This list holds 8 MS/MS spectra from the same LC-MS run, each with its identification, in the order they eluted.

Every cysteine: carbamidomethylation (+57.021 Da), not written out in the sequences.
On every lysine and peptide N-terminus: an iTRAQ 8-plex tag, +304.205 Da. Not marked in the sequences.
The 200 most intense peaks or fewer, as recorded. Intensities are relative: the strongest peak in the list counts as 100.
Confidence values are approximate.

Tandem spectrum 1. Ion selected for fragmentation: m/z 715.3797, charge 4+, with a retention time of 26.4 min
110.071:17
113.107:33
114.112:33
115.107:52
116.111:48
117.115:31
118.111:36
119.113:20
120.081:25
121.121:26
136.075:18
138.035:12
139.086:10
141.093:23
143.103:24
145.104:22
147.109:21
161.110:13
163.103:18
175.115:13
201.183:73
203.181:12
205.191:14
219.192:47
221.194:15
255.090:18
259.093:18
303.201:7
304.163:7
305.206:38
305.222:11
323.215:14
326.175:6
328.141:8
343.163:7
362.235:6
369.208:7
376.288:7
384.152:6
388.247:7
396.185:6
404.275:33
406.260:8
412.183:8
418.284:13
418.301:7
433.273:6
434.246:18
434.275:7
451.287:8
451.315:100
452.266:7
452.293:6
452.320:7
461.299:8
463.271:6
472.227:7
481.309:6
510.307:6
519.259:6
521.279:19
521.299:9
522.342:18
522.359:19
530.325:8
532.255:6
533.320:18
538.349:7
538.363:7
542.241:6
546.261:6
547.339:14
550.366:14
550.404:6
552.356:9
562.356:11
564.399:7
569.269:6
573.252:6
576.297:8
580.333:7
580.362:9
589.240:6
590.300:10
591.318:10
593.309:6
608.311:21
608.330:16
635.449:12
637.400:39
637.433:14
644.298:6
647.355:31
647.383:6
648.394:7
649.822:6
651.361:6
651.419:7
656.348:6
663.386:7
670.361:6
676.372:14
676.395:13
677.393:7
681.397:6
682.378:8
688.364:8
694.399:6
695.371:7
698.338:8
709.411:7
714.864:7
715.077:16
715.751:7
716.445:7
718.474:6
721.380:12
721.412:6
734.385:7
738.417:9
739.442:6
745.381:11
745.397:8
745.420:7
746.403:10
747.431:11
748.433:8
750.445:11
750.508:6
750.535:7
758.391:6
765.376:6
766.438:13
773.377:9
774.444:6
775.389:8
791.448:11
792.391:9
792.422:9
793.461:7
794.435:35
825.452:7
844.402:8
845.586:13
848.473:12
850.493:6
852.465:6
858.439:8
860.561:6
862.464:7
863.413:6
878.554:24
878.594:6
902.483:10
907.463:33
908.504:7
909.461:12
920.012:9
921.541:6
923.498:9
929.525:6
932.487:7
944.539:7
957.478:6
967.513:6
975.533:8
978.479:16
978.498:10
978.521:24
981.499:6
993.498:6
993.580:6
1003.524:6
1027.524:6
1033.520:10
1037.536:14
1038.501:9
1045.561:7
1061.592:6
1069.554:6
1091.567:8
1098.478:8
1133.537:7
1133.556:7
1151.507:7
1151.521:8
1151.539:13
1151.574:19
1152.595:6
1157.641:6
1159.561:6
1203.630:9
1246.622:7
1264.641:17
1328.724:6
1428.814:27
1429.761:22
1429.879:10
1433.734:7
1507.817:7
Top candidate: TDSLADALAIAQHHDAVSGTEK (90%)
Theoretical neutral mass: 2857.5031 Da; Neutral mass: 2857.490 Da
Ions assigned:
  451.315 y1
  115.107 reporter
  116.111 reporter
  118.111 reporter
  114.112 reporter
  907.463 b6
  113.107 reporter
  117.115 reporter
  121.121 reporter
  978.521 y7-NH3
  608.311 b3
  119.113 reporter
  521.279 b2
  110.071 Imm-H
  562.356 y2-H2O
  590.300 b3-H2O
  978.498 b7
  792.422 y12^2+
  580.362 y2
  738.417 y4
  1091.567 b8
  406.260 b1
  663.386 y3-H2O
  825.452 y5
  452.320 y1 isotope
  932.487 b15^2+
  1069.554 y18^2+
  651.361 y16^3+
  1328.724 b11-H2O
  681.397 y3
  967.513 y16-H2O^2+
  721.412 b4

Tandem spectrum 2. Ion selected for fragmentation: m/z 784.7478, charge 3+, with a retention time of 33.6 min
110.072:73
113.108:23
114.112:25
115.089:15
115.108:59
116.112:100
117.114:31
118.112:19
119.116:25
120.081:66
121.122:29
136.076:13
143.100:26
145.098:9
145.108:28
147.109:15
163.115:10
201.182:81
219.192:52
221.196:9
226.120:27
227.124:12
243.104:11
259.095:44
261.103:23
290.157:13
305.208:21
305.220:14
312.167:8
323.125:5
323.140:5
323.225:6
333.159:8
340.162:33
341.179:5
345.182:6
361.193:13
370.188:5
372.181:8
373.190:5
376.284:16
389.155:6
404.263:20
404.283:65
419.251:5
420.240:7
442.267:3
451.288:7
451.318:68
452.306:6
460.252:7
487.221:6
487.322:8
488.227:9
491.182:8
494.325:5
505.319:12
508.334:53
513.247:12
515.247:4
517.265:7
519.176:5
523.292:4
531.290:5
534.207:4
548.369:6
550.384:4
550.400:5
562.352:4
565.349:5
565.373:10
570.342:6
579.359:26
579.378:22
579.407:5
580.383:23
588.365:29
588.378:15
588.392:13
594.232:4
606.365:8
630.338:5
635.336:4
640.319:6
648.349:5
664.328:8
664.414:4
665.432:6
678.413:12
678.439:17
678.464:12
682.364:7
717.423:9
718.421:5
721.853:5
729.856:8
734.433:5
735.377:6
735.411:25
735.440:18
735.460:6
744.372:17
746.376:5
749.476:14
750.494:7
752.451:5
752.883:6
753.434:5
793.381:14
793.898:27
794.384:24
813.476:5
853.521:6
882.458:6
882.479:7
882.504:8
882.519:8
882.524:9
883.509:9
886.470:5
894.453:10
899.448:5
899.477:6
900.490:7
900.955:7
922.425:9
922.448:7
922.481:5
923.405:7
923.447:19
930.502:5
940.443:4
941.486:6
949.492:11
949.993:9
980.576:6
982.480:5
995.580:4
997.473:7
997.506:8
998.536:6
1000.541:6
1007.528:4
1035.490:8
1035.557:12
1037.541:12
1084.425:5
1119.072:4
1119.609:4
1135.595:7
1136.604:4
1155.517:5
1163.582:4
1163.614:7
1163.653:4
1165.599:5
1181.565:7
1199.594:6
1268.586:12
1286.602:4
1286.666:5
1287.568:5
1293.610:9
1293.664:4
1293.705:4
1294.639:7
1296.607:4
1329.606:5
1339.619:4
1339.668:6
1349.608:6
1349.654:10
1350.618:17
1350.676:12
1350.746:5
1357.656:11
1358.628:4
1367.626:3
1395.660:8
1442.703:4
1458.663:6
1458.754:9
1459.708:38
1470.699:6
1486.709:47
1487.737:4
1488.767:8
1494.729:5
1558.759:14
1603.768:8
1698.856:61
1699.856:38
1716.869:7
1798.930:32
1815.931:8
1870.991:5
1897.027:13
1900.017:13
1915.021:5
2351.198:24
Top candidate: VTTEFDSDSAIFFHK (99%)
Theoretical neutral mass: 2351.2259 Da; Neutral mass: 2351.222 Da
Ions assigned:
  116.112 reporter
  110.072 Imm-H
  451.318 y1
  404.283 b1
  115.108 reporter
  117.114 reporter
  121.122 reporter
  588.365 b3-H2O
  119.116 reporter
  114.112 reporter
  735.411 b4
  113.108 reporter
  118.112 reporter
  735.440 y3
  376.284 a1
  588.378 y2
  1268.586 b9-H2O
  505.319 b2
  1357.656 b10
  882.519 y4
  997.506 b6
  606.365 b3
  487.322 b2-H2O
  882.479 b5
  1181.565 b8-H2O
  1470.699 b11
  995.580 y5
  1286.602 b9
  1339.619 b10-H2O

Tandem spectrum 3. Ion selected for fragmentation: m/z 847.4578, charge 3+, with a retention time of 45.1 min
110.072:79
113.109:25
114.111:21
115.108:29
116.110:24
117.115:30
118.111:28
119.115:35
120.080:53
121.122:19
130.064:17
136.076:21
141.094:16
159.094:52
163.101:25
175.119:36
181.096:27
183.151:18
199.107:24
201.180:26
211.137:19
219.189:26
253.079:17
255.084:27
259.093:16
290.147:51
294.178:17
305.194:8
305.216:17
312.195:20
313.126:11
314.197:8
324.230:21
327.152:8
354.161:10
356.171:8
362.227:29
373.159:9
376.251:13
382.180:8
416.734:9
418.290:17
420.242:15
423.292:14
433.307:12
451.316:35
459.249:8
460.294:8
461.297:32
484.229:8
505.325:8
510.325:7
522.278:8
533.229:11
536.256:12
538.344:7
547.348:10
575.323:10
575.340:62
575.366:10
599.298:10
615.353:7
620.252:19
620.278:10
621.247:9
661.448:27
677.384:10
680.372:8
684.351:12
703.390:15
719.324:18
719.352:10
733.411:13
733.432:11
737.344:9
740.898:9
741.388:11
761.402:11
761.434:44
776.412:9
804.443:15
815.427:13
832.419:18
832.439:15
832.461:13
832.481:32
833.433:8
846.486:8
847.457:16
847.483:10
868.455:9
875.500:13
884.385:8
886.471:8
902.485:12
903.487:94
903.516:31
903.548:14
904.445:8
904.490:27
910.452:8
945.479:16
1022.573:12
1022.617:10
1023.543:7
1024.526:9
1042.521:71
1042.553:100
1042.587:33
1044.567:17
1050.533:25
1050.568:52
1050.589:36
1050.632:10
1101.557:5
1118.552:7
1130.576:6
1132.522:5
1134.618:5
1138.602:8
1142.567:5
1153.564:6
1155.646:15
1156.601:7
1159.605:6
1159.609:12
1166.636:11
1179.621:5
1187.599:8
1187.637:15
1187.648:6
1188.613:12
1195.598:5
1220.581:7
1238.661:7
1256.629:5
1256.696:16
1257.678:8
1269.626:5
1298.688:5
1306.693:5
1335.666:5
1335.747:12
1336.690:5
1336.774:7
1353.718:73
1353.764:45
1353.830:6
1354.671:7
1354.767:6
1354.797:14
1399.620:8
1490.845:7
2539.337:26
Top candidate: GVNWAAFHPTLPLIVSGADDR (99%)
Theoretical neutral mass: 2539.3490 Da; Neutral mass: 2539.352 Da
Ions assigned:
  1042.553 y10
  903.487 b6
  110.072 Imm-H
  1353.718 y13
  575.340 b3
  1050.568 b7
  159.094 Imm-W
  290.147 y2
  761.434 b4
  175.119 y1
  119.115 reporter
  461.297 b2
  117.115 reporter
  362.227 b1
  115.108 reporter
  118.111 reporter
  181.096 int. PT-H2O
  113.109 reporter
  199.107 int. PT
  116.110 reporter
  114.111 reporter
  324.230 int. LPL
  121.122 reporter
  620.252 y6
  832.419 y8
  719.324 y7
  847.457 parent^3+
  1256.696 y12
  1187.637 b8
  1155.646 y11
  815.427 b5-NH3
  832.461 b5
  875.500 a6
  433.307 a2
  1022.573 a7
  684.351 b10-H2O^2+
  1335.747 y13-H2O
  533.229 y5
  733.432 a4
  741.388 b11-NH3^2+
  547.348 a3
  677.384 y13^2+
  740.898 b11-H2O^2+
  1024.526 y10-H2O
  886.471 b6-NH3
  356.171 int. AFH
  1138.602 y11-NH3
  1238.661 y12-H2O
  510.325 int. PLIVS
  1336.690 y13-NH3

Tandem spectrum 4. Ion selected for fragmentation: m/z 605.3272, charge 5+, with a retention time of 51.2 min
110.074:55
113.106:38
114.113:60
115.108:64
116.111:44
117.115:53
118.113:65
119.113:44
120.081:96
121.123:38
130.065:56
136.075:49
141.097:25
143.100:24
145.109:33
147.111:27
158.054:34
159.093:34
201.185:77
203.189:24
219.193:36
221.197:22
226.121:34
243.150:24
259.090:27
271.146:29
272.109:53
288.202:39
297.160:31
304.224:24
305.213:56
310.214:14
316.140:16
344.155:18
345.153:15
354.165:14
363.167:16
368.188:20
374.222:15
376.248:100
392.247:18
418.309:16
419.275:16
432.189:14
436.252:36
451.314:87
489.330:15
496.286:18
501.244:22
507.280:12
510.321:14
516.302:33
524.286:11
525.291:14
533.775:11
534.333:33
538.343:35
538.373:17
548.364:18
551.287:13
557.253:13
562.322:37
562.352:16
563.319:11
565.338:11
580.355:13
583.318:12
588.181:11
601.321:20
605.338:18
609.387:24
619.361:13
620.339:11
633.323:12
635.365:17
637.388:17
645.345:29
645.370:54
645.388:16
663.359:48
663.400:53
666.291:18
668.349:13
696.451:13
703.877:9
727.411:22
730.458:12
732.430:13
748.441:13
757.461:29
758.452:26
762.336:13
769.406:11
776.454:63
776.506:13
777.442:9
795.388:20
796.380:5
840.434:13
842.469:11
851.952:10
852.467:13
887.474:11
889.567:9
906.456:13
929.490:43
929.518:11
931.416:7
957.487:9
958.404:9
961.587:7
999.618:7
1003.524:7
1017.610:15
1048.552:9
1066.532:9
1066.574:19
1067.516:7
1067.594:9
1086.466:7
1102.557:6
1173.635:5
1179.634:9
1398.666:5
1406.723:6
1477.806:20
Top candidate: AWTILAGMTAPQAAGVIHSDFEK (99%)
Theoretical neutral mass: 3021.6207 Da; Neutral mass: 3021.600 Da
Ions assigned:
  376.248 b1
  451.314 y1
  118.113 reporter
  115.108 reporter
  776.454 b4
  114.113 reporter
  305.213 whole tag
  110.074 Imm-H
  645.370 b3-H2O
  117.115 reporter
  116.111 reporter
  119.113 reporter
  929.490 y5
  121.123 reporter
  113.106 reporter
  562.322 b2
  159.093 Imm-W
  534.333 a2
  758.452 b4-H2O
  727.411 y3
  368.188 int. APQA
  1477.806 y11
  562.352 y2-H2O
  1017.610 b7
  580.355 y2
  668.349 y9^2+
  887.474 y14^2+
  533.775 y6^2+
  842.469 y4
  851.952 y13^2+
  1066.532 y6
  1048.552 y6-H2O
  703.877 y10^2+
  1179.634 y7
  1003.524 y16^2+

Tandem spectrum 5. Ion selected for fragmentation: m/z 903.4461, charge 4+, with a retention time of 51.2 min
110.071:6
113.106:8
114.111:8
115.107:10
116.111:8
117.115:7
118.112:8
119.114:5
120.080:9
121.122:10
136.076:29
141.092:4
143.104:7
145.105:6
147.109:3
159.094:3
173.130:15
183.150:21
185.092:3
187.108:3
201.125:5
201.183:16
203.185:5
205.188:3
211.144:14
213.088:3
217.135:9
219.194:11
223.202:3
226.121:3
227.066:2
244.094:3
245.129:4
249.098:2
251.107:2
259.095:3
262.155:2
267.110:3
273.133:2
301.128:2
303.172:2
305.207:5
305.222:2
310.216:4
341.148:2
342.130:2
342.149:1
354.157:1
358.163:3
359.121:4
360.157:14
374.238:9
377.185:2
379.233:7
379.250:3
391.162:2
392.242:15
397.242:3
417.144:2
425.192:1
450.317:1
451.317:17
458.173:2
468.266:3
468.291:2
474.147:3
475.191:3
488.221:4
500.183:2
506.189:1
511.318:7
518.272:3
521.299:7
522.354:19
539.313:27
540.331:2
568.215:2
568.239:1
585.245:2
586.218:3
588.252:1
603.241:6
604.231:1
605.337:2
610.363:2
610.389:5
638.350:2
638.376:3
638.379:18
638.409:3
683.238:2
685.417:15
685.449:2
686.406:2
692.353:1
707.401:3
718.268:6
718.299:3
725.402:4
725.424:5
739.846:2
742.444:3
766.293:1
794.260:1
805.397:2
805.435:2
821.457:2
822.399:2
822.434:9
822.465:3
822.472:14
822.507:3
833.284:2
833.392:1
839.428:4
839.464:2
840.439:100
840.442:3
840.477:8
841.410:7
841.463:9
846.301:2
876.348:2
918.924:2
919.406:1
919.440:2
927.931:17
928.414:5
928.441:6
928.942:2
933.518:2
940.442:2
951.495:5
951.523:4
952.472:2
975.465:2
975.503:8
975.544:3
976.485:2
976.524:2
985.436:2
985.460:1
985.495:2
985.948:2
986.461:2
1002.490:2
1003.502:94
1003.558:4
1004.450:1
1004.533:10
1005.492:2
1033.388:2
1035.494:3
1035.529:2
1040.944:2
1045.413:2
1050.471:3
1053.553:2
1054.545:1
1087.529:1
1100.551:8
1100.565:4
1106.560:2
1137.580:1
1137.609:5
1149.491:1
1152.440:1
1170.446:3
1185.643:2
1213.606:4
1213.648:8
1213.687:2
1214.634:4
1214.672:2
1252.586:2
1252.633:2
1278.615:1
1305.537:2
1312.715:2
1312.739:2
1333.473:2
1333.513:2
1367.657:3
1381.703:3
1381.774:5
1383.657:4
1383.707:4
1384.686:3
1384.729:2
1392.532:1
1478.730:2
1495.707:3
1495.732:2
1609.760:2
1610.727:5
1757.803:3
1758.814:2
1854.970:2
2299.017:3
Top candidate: SFVSDYPIVSIEDPFDQDDWEHYAK (99%)
Theoretical neutral mass: 3609.7401 Da; Neutral mass: 3609.755 Da
Ions assigned:
  840.439 b5
  1003.502 b6
  136.076 Imm-Y
  539.313 b2
  183.150 int. PI-CO
  522.354 y2
  638.379 b3
  927.931 y12^2+
  451.317 y1
  392.242 b1
  685.417 y3
  822.472 y4
  360.157 int. DPF
  211.144 int. PI
  115.107 reporter
  121.122 reporter
  822.434 b5-H2O
  217.135 int. PF-CO
  116.111 reporter
  114.111 reporter
  113.106 reporter
  1213.648 b8
  118.112 reporter
  975.503 a6
  1100.551 b7
  511.318 a2
  521.299 b2-H2O
  117.115 reporter
  928.441 y12^2+ isotope
  110.071 Imm-H
  718.268 int. PFDQDD
  603.241 int. PFDQD
  1610.727 y10
  610.389 a3
  119.114 reporter
  725.424 b4
  1137.609 y6
  951.523 y5
  245.129 int. PF
  359.121 int. DQD
  1367.657 y8
  707.401 b4-H2O
  1381.703 b10-H2O
  159.094 Imm-W
  2299.017 y16
  358.163 int. IED
  244.094 int. DQ
  213.088 int. DP
  474.147 int. DQDD
  185.092 int. DP-CO
  1495.707 y9
  187.108 int. VS
  397.242 int. PIVS
  1757.803 y11
  267.110 int. EH
  985.436 y13^2+
  391.162 int. FDQ
  301.128 int. HY
  985.495 b6-H2O
  1185.643 a8
  739.846 y9-NH3^2+
  249.098 int. EH-H2O
  1252.633 y7
  933.518 y5-H2O
  273.133 int. HY-CO
  1312.715 b9
  918.924 y12-H2O^2+
  568.215 int. DWEH
  1040.944 y14-H2O^2+
  805.435 y4-NH3
  1758.814 y11 isotope
  928.942 y12^2+ 2nd isotope
  342.130 int. EDP
  506.189 int. FDQD
  919.406 y12-NH3^2+

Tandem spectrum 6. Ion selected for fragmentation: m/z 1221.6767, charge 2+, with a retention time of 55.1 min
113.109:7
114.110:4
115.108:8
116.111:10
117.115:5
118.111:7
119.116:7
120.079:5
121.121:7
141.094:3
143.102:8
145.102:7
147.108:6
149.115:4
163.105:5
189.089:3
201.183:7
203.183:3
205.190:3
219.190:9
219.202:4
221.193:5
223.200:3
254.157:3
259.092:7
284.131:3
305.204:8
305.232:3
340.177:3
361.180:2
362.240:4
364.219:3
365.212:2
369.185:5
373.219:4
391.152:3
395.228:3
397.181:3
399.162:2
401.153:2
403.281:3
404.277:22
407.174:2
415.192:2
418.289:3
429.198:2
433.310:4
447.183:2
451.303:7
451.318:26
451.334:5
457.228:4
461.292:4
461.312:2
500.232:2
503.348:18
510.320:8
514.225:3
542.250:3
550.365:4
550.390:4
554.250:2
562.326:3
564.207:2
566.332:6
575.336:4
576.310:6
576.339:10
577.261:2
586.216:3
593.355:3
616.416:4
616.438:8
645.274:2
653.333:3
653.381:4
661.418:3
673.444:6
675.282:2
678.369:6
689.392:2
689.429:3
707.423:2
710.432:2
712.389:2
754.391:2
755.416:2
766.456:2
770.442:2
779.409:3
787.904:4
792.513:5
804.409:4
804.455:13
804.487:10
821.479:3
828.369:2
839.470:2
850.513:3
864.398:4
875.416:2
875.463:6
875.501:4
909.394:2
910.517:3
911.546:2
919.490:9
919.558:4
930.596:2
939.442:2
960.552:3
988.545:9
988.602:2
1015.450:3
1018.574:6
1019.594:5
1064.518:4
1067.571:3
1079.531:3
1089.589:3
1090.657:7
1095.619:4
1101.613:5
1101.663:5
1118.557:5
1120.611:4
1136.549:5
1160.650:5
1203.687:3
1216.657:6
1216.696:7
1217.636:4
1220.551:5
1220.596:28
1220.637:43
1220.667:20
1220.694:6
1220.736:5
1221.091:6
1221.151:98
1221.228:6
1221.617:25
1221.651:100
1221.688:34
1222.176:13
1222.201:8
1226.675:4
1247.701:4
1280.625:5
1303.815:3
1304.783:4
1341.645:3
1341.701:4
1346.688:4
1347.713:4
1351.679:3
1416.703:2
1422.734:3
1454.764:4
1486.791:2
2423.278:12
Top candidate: GVDLDALLDMSTDELVK (99%)
Theoretical neutral mass: 2441.3185 Da; Neutral mass: 2441.339 Da
Ions assigned:
  451.318 y1
  804.455 b5
  576.339 b3
  116.111 reporter
  988.545 b7
  115.108 reporter
  121.121 reporter
  113.109 reporter
  119.116 reporter
  118.111 reporter
  875.463 b6
  1216.657 b9
  792.513 y4
  1101.663 b8
  117.115 reporter
  1454.764 y10
  114.110 reporter
  1095.619 y7
  1226.675 y8
  457.228 int. DELV
  550.390 y2
  1347.713 b10
  1341.701 y9
  362.240 b1
  433.310 a2
Likely interfering peptide: VVIGMDVAASEFYTSDK [z=2] - b2 503.348, b3 616.438, y3 653.381, b10 1247.701, y8 1280.625

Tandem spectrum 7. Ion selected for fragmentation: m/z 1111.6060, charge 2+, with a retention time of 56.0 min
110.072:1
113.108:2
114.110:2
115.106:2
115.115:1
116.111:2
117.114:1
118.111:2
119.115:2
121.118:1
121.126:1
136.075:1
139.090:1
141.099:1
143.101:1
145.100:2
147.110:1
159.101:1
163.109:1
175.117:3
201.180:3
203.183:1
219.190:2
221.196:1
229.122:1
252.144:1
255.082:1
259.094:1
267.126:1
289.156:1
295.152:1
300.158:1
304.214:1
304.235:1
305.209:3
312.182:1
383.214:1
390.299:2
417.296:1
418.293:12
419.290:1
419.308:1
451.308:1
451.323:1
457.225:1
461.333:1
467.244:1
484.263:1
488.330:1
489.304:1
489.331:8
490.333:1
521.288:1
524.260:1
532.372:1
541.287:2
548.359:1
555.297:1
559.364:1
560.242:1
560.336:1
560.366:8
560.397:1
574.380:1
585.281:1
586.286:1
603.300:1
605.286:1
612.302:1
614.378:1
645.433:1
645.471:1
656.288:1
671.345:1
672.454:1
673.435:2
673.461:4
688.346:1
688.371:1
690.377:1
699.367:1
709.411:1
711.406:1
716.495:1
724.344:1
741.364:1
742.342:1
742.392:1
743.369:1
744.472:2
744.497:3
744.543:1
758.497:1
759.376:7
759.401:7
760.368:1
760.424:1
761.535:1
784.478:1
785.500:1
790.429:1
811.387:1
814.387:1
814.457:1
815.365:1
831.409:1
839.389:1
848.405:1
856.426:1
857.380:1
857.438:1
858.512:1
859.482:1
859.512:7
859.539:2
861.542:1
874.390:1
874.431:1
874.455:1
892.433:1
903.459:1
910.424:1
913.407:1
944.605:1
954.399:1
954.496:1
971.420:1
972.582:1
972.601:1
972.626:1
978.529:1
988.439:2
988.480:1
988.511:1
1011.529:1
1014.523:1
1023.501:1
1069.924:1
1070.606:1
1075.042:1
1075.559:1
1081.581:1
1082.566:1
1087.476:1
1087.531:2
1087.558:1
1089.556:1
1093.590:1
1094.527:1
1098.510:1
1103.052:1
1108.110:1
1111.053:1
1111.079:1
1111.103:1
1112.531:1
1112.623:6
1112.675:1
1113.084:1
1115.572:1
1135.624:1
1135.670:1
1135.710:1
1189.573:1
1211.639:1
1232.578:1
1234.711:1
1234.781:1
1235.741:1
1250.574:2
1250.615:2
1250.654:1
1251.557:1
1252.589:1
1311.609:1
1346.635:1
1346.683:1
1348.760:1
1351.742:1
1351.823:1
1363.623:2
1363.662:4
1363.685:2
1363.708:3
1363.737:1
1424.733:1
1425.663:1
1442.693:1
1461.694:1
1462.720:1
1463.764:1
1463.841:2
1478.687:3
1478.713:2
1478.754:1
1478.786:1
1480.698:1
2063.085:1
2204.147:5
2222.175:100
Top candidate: LAALADLYVNDAFGTAHR (99%)
Theoretical neutral mass: 2221.1798 Da; Neutral mass: 2221.197 Da
Ions assigned:
  418.293 b1
  489.331 b2
  560.366 b3
  859.512 b6
  759.401 y7
  673.461 b4
  175.117 y1
  744.497 b5
  1363.685 y12
  116.111 reporter
  390.299 a1
  1250.574 y11
  118.111 reporter
  541.287 y5
  115.106 reporter
  114.110 reporter
  119.115 reporter
  1087.531 y10
  113.108 reporter
  1478.713 y13
  117.114 reporter
  532.372 a3
  484.263 y4
  874.431 y8
  972.601 b7
  461.333 a2
  383.214 y3
  467.244 y4-NH3
  121.118 reporter
  971.420 y9-NH3
  688.346 y6
  490.333 b2 isotope
  988.480 y9
  1135.670 b8
  524.260 y5-NH3
  312.182 y2
  295.152 y2-NH3
  110.072 Imm-H
  115.115 reporter
  136.075 Imm-Y
  300.158 int. LAD
  1348.760 b10
  1232.578 y11-H2O
  944.605 a7
  1346.635 y12-NH3
  1461.694 y13-NH3
  857.380 y8-NH3
  716.495 a5

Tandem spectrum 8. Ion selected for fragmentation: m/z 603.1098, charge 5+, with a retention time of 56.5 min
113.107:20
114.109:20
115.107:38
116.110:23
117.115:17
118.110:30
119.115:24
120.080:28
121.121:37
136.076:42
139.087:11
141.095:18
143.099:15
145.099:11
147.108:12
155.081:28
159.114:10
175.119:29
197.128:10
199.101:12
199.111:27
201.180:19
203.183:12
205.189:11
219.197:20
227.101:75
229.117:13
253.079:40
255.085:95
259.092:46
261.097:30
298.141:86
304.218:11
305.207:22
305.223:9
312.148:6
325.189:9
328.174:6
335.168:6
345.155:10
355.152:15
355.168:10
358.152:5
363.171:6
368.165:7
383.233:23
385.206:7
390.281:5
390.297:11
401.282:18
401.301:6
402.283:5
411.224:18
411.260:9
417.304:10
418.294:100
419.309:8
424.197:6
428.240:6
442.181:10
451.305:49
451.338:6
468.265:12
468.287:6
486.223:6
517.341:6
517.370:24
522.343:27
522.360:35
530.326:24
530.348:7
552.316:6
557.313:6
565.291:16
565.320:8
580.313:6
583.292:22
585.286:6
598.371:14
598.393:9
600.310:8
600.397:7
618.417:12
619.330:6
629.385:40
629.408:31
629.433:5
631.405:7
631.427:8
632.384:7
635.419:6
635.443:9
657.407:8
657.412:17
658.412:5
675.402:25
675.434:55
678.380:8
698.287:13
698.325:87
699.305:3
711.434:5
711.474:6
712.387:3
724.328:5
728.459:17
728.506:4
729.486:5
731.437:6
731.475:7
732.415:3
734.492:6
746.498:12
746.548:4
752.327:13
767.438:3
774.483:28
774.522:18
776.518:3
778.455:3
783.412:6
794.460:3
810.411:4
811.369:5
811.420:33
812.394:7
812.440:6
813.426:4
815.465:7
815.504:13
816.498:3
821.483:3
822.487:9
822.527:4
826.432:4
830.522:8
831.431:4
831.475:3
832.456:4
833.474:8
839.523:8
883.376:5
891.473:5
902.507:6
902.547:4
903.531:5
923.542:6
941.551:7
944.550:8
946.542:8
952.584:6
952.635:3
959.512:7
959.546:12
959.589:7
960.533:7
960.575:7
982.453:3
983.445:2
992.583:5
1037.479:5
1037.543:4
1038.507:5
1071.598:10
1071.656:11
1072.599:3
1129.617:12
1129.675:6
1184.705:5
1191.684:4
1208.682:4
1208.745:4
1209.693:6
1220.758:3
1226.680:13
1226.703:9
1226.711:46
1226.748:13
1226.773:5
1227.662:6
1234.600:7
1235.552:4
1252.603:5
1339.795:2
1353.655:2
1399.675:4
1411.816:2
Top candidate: YDDLPEQSFYMVGGIEEVIAK (90%)
Theoretical neutral mass: 3010.5459 Da; Neutral mass: 3010.513 Da
Ions assigned:
  698.325 b3
  136.076 Imm-Y
  115.107 reporter
  121.121 reporter
  522.360 y2
  811.420 b4
  118.110 reporter
  119.115 reporter
  116.110 reporter
  114.109 reporter
  113.107 reporter
  117.115 reporter
  565.291 b2-H2O
  618.417 y3-NH3
  635.443 y3
  1234.600 b8-H2O
  468.287 b1
  992.583 y6
  1252.603 b8
  1399.675 b9

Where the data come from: This sample is of Arachis hypogaea origin. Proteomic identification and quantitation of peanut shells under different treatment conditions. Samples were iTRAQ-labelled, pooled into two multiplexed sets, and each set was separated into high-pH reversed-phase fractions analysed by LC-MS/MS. The sample: run type: fraction series; material: shell; extract: high-pH reversed-phase peptide fraction; itraq channels: mixed treatment conditions. Proteins were proteolysed with trypsin. The instrument in this experiment was TripleTOF 5600.